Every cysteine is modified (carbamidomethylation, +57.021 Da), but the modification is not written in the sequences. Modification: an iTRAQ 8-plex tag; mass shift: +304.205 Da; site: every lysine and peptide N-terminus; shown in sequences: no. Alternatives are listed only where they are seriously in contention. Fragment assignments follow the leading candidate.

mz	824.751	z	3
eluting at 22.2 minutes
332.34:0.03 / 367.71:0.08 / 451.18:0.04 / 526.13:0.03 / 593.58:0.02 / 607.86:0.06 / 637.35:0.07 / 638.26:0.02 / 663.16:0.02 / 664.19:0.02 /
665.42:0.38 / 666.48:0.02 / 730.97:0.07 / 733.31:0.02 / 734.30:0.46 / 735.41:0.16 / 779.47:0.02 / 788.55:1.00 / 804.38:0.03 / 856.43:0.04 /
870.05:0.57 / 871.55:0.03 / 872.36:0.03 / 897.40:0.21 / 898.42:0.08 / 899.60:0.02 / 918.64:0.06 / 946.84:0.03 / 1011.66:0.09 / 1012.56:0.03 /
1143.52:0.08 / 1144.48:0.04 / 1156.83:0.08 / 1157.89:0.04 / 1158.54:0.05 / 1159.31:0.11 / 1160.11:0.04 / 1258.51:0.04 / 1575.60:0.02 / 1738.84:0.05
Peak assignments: 451.18 y1 +K; 637.35 y3 +GE; 734.30 y4 +P; 367.71 y4²⁺; 897.40 y5 +Y; 1143.52 y7 +MD; 1258.51 y8 +D; 332.34 b3²⁺ +RSD; 526.13 b6²⁺ +LQF; 607.86 b7²⁺ +Y; 665.42 b8²⁺ +D; 730.97 b9²⁺ +M; 1575.60 b10 +D; 788.55 b10²⁺; 1738.84 b11 +Y; 870.05 b11²⁺; 918.64 b12²⁺ +P; 946.84 b13²⁺ +G; 1011.66 b14²⁺ +E; 779.47 b10-H2O²⁺; 638.26 y3 13C; 735.41 y4 13C; 898.42 y5 13C; 1144.48 y7 13C
Shortlist:
- RSDLQFYDMDYPGEK: confident
Modified residues: only the fixed ones
Molecular formula: C96[13C]14H166N26[15N]2O34S
Monoisotopic mass: 2471.2252 Da
Explained intensity: 86%
Protein match: Eukaryotic translation initiation factor 3 subunit B (PRT1, P06103)
Position in protein: 573-587
Protein's organism: Saccharomyces cerevisiae
Stretches of unproven order: R1-D3, L4-F6

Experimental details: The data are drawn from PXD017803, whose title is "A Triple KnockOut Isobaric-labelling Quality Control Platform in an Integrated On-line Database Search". Sample organism: Saccharomyces cerevisiae. Protein cleavage by trypsin. Tandem mass spectra were obtained by CID. Fragments were measured at unit resolution, so match them within 0.5 m/z.